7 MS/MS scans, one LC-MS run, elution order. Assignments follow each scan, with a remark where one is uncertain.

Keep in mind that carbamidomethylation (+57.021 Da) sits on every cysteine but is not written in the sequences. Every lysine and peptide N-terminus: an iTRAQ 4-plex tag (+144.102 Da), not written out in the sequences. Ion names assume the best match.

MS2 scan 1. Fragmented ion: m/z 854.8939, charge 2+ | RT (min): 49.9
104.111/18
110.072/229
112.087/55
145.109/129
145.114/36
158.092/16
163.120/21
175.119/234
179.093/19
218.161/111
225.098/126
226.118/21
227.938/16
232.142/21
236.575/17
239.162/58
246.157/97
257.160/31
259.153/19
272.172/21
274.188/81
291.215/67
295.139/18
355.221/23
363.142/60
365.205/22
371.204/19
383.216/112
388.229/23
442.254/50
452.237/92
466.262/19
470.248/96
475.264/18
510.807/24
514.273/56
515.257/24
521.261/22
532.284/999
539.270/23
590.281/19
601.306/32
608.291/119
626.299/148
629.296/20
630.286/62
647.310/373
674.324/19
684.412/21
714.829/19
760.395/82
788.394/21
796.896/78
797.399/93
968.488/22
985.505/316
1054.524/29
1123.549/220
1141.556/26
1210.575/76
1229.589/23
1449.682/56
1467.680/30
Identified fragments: 175.119 is y1 +R, 274.188 is y2 +V, 388.229 is y3 +N, 475.264 is y4 +S, 532.284 is y5 +G, 647.310 is y6 +N(deam), 760.395 is y7 +L, 985.505 is y9 +PQ, 246.157 is b1 +T, 383.216 is b2 +H, 470.248 is b3 +S, 158.092 is y1-NH3, 257.160 is y2-NH3, 371.204 is y3-NH3, 514.273 is y5-H2O, 515.257 is y5-NH3, 629.296 is y6-H2O, 630.286 is y6-NH3, 968.488 is y9-NH3, 1054.524 is y10-H2O, 1141.556 is y11-H3PO4, 365.205 is b2-H2O, 452.237 is b3-H2O, 539.270 is b4-H3PO4, 626.299 is b5-H3PO4, 218.161 is a1, 355.221 is a2, 442.254 is a3, 225.098 is int(HS), 226.118 is int(PQ), 110.072 is imm H, 112.087 is imm R-NH3, 145.109 is tag ion
Proposed peptide: THSS(ph)SPQLN(deam)GSNVR
Match confidence: 90%
Close rivals: n/a
Modified residues: phosphorylation on S4 and deamidation on N9; Cleavages seen: 11 of 13

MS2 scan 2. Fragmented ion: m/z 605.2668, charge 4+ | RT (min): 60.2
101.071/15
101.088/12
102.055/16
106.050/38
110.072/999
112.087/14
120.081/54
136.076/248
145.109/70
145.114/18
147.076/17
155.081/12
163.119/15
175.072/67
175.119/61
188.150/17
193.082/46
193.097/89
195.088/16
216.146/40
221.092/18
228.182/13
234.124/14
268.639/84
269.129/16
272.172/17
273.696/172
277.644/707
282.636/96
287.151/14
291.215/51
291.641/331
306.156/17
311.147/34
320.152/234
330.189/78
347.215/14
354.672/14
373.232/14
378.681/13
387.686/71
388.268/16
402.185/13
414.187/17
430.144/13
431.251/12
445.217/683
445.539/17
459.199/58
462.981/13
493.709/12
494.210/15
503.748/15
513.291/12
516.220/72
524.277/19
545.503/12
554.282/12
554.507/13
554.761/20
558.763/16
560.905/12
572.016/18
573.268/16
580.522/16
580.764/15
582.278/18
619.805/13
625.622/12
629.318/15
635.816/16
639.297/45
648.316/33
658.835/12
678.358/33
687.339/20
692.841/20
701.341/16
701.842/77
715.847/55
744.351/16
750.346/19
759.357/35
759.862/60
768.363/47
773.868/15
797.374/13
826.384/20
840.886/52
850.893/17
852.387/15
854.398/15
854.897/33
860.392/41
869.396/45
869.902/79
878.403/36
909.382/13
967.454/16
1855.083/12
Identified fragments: 106.050 is y1 +S, 193.082 is y2 +S, 909.382 is y6, 216.146 is b1 +A, 330.189 is b2 +N, 445.217 is b3 +D, 582.278 is b4 +H, 291.641 is b4++, 639.297 is b5 +G, 320.152 is b5++, 459.199 is b7++ +YD, 516.220 is b8++ +N, 445.539 is b10+++ +FR, 175.072 is y2-H2O, 701.842 is y11-H3PO4++, 759.357 is y12-H3PO4++, 840.886 is y13-H3PO4++, 869.396 is y14-H3PO4++, 282.636 is b4-H2O++, 311.147 is b5-H2O++, 188.150 is a1, 554.282 is a4, 580.522 is p-H3PO4++++, 193.097 is int(GY-CO), 195.088 is int(HG), 221.092 is int(GY), 110.072 is imm H, 112.087 is imm R-NH3, 120.081 is imm F, 136.076 is imm Y, 145.109 is tag ion, 759.862 is y12-H3PO4++ isotope, 869.902 is y14-H3PO4++ isotope
Proposed peptide: ANDHGYDNFRSSNKYS(ph)SS selected as M+1
Match confidence: 60%
Close rivals: ANDHGYDNFRSS(ph)NKYSSS selected as M+1 - 15%; ANDHGYDNFRS(ph)SNKYSSS selected as M+1 - 15%; ANDHGYDNFRSSNKYSS(ph)S selected as M+1 - 5%

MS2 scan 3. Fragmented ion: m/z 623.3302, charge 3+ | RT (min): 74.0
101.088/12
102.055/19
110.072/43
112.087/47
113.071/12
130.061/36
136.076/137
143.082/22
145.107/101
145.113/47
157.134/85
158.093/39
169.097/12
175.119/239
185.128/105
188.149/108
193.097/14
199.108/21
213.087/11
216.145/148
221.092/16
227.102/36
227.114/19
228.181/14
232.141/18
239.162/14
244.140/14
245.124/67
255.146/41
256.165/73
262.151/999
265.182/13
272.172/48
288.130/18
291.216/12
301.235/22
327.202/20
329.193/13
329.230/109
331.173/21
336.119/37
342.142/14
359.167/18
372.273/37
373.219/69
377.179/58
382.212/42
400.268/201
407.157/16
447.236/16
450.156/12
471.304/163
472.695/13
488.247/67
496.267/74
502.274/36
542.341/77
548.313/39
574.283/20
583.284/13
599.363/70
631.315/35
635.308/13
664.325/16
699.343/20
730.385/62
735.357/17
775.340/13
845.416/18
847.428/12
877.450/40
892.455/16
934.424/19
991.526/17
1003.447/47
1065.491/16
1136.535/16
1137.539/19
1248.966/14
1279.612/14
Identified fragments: 175.119 is y1 +R, 262.151 is y2 +S, 377.179 is y3 +N(deam), 382.212 is y5++ +KN, 892.455 is y6 +E, 991.526 is y7 +V, 496.267 is y7++, 635.308 is y9++ +YD, 699.343 is y11++ +AG, 216.145 is b1 +A, 329.230 is b2 +L, 400.268 is b3 +A, 471.304 is b4 +A, 542.341 is b5 +A, 599.363 is b6 +G, 877.450 is b8 +YD, 847.428 is b14++, 158.093 is y1-NH3, 244.140 is y2-H2O, 245.124 is y2-NH3, 359.167 is y3-H2O, 188.149 is a1, 301.235 is a2, 372.273 is a3, 143.082 is int(AA), 157.134 is int(LA-CO), 185.128 is int(LA), 193.097 is int(GY-CO), 221.092 is int(GY), 256.165 is int(LAA), 327.202 is int(LAAA), 336.119 is int(GYD), 407.157 is int(AGYD), 502.274 is int(KNN(deam)), 631.315 is int(EKNN(deam)), 102.055 is imm E, 112.087 is imm R-NH3, 136.076 is imm Y, 145.107 is tag ion
Proposed peptide: ALAAAGYDVEKNN(deam)SR
Match confidence: 99%
Close rivals: n/a
Modified residues: deamidation on N13; Cleavages seen: 12 of 14; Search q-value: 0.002

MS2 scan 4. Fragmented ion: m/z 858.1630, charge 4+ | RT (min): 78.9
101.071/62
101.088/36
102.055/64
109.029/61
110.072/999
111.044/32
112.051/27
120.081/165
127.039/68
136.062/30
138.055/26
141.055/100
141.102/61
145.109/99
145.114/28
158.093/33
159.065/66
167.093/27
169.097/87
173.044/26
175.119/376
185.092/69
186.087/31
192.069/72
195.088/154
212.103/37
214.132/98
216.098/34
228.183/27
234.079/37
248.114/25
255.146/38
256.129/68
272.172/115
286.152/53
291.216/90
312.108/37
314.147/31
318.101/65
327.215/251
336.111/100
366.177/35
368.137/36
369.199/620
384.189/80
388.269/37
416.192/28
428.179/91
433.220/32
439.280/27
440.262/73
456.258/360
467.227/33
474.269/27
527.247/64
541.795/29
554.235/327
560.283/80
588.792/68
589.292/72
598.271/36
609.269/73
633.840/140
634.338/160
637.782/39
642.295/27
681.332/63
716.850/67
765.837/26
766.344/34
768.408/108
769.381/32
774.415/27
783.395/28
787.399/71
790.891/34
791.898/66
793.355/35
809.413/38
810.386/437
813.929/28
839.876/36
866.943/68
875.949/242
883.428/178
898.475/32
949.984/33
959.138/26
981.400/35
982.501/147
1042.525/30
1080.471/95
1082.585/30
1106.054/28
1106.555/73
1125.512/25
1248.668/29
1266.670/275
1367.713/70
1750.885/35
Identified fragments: 175.119 is y1 +R, 369.199 is y3 +GH, 642.295 is y6 +SAD, 810.386 is y8 +PA, 1082.585 is y9 +K, 541.795 is y9++, 1266.670 is y11 +PS, 633.840 is y11++, 1367.713 is y12 +T, 791.898 is y14++ +SQ, 1750.885 is y16 +PA, 875.949 is y16++, 1106.054 is y22++, 783.395 is y23+++ +H, 312.108 is b1 +S(ph), 554.235 is b3 +LE, 981.400 is b7, 1080.471 is b8 +V, 609.269 is b9++ +H, 637.782 is b10++ +G, 765.837 is b14++, 158.093 is y1-NH3, 793.355 is y8-NH3, 1248.668 is y11-H2O, 866.943 is y16-H2O++, 327.215 is b2-H3PO4, 456.258 is b3-H3PO4, 769.381 is b6-H3PO4, 883.428 is b7-H3PO4, 982.501 is b8-H3PO4, 560.283 is b9-H3PO4++, 588.792 is b10-H3PO4++, 681.332 is b13-H3PO4++, 716.850 is b14-H3PO4++, 141.102 is int(PA-CO), 167.093 is int(HG-CO), 169.097 is int(PA), 185.092 is int(PS), 186.087 is int(GAG), 195.088 is int(HG), 216.098 is int(SQ), 256.129 is int(PAS), 384.189 is int(PASQ), 428.179 is int(PSEN), 527.247 is int(PSENV), 101.071 is imm Q, 102.055 is imm E, 110.072 is imm H, 120.081 is imm F, 145.109 is tag ion, 589.292 is b10-H3PO4++ isotope, 634.338 is y11++ isotope, 766.344 is b14++ isotope, 1106.555 is y22++ isotope
Proposed peptide: S(ph)LEPSENVHGAGGAFPASQTPSKPASADGHR selected as M+2
Match confidence: 99%
Close rivals: n/a
Modified residues: phosphorylation on S1; Cleavages seen: 16 of 30; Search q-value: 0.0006

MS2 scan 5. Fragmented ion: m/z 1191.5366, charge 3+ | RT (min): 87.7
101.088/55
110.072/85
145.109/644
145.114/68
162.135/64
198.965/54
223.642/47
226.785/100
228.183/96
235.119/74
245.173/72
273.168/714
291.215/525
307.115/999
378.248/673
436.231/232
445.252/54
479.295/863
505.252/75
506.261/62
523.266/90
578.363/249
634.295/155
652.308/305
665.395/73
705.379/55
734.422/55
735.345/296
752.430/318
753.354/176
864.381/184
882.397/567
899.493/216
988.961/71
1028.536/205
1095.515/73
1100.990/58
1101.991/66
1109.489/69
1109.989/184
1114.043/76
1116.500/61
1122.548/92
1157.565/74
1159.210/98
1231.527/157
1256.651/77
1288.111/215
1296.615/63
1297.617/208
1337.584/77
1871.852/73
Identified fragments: 291.215 is y1 +K, 378.248 is y2 +S, 479.295 is y3 +T, 578.363 is y4 +V, 665.395 is y5 +S, 752.430 is y6 +S, 899.493 is y7 +F, 1028.536 is y8 +E, 1256.651 is y10 +VE, 273.168 is b1 +Q, 436.231 is b2 +Y, 523.266 is b3 +S, 652.308 is b4 +E, 753.354 is b5 +T, 882.397 is b6 +E, 1116.500 is b8 +PH, 1231.527 is b9 +D, 988.961 is b14++, 734.422 is y6-H2O, 506.261 is y8-NH3++, 1296.615 is y21-H3PO4++, 505.252 is b3-H2O, 634.295 is b4-H2O, 735.345 is b5-H2O, 864.381 is b6-H2O, 1109.489 is b17-H3PO4++, 245.173 is a1, 235.119 is int(PH), 110.072 is imm H, 145.109 is tag ion, 1109.989 is b17-H3PO4++ isotope
Proposed peptide: QYSETEPHDTKEENS(ph)GDVEEFSSVTSK selected as M+1
Match confidence: 75%
Close rivals: QYSETEPHDT(ph)KEENSGDVEEFSSVTSK selected as M+1 - 10%; QYSETEPHDTKEEN(deam)S(ph)GDVEEFSSVTSK - 10%

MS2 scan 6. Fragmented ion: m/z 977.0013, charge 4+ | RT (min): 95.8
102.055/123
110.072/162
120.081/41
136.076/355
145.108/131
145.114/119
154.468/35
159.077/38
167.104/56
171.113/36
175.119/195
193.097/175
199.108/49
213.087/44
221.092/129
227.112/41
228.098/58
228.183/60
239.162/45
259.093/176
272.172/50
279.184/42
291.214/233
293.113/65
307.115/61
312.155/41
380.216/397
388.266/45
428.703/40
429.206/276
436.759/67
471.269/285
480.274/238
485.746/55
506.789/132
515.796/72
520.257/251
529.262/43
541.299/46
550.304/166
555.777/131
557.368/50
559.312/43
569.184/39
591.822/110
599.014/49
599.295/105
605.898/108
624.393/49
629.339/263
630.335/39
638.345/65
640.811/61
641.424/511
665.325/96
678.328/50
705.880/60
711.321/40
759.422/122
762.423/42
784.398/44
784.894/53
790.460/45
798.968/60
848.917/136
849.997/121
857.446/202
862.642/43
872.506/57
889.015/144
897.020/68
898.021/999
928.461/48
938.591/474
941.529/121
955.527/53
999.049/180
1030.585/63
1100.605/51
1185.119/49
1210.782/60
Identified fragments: 291.214 is y1 +K, 641.424 is y4 +PPR, 938.591 is y7 +PSL, 1210.782 is y8 +K, 605.898 is y8++, 798.968 is y11++ +QEE, 898.021 is y13++ +PT, 599.014 is y13+++, 955.527 is y14++ +D, 999.049 is y15++ +S, 429.206 is b5++, 485.746 is b6++ +L, 529.262 is b7++ +S, 624.393 is y4-NH3, 790.460 is y11-NH3++, 889.015 is y13-H2O++, 557.368 is b3-H3PO4, 279.184 is b3-H3PO4++, 759.422 is b5-H3PO4, 380.216 is b5-H3PO4++, 872.506 is b6-H3PO4, 436.759 is b6-H3PO4++, 480.274 is b7-H3PO4++, 520.257 is b7-H2O++, 1030.585 is b8-H3PO4, 515.796 is b8-H3PO4++, 555.777 is b8-H2O++, 559.312 is b9-H3PO4++, 599.295 is b9-H2O++, 638.345 is b11-H3PO4++, 678.328 is b11-H2O++, 784.398 is b13-H3PO4++, 848.917 is b14-H3PO4++, 159.077 is int(SA), 171.113 is int(PT-CO), 193.097 is int(GY-CO), 199.108 is int(PT), 213.087 is int(DP), 221.092 is int(GY), 259.093 is int(EE), 293.113 is int(YE), 857.446 is int(PTQEEK), 102.055 is imm E, 136.076 is imm Y, 145.108 is tag ion, 784.894 is b13-H3PO4++ isotope
Proposed peptide: KAS(ph)SDLSASTGYEEISDPTQEEKPSLPPRK selected as M+1
Match confidence: 80%
Close rivals: KASS(ph)DLSASTGYEEISDPTQEEKPSLPPRK selected as M+1 - 15%

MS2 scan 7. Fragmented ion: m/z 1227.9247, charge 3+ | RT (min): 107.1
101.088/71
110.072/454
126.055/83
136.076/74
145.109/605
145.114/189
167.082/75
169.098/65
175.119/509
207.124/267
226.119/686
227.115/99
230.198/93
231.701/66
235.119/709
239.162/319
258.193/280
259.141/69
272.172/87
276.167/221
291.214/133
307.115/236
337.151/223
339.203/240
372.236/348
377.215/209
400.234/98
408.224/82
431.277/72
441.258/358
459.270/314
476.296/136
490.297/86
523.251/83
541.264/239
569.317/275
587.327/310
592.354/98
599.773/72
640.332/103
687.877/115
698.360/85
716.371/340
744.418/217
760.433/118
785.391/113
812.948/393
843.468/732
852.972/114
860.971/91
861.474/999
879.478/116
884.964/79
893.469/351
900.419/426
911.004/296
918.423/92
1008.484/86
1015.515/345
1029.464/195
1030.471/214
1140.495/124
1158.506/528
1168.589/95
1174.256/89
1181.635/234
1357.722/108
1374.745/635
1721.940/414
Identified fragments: 175.119 is y1 +R, 276.167 is y2 +T, 377.215 is y3 +T, 490.297 is y4 +I, 760.433 is y7 +AAQ, 893.469 is y15++, 258.193 is b1 +L, 372.236 is b2 +N, 459.270 is b3 +S, 587.327 is b4 +Q, 716.371 is b5 +E, 259.141 is y2-NH3, 843.468 is y8-CH4SO, 1015.515 is y10-CH4SO, 1374.745 is y12-CH4SO, 1721.940 is y15-CH4SO, 861.474 is y15-CH4SO++, 884.964 is y15-NH3++, 441.258 is b3-H2O, 569.317 is b4-H2O, 698.360 is b5-H2O, 785.391 is b6-H3PO4, 900.419 is b7-H3PO4, 1029.464 is b8-H3PO4, 1158.506 is b9-H3PO4, 230.198 is a1, 431.277 is a3, 339.203 is int(PQI), 541.264 is int(PQISD), 640.332 is int(PQISDV), 110.072 is imm H, 145.109 is tag ion, 1030.471 is b8-H3PO4 isotope
Proposed peptide: LNSQES(ph)DEEPQISDVPHISKGDM(ox)AAQITTR selected as M+1
Match confidence: 99%
Close rivals: n/a
Modified residues: phosphorylation on S6 and oxidation on M23; Cleavages seen: 11 of 29

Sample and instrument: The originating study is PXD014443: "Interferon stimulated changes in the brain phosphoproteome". The sample was sourced from Mus musculus. Conditions of this sample: material: primary astrocytes; extract: singly phosphorylated peptides; fraction: 2. Protease used: trypsin. MS instrument: Q Exactive.